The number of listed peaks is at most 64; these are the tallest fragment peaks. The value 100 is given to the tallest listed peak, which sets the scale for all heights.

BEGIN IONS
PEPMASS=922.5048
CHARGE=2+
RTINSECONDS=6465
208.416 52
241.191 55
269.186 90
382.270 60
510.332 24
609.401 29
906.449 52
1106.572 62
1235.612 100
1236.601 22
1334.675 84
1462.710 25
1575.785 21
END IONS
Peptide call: [Acetyl]-LLLQVESLTTELSAER - 40%; alternatively something else - 60%
Observed mass: 1842.995 Da
Fragment matches:
| m/z | ion |
|---|---|
| 241.191 | a2 |
| 269.186 | b2 |
| 382.270 | b3 |
| 510.332 | b4 |
| 609.401 | b5 |
| 906.449 | y8 |
| 1106.572 | y10 |
| 1235.612 | y11 |
| 1334.675 | y12 |
| 1462.710 | y13 |

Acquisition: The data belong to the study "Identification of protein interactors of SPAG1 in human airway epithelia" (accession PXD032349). Taxonomy: Homo sapiens. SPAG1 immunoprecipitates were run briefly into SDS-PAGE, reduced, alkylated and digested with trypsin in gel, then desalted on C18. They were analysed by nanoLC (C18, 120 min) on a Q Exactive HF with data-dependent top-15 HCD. Cleaved with trypsin. Acquisition: HCD on Q Exactive HF.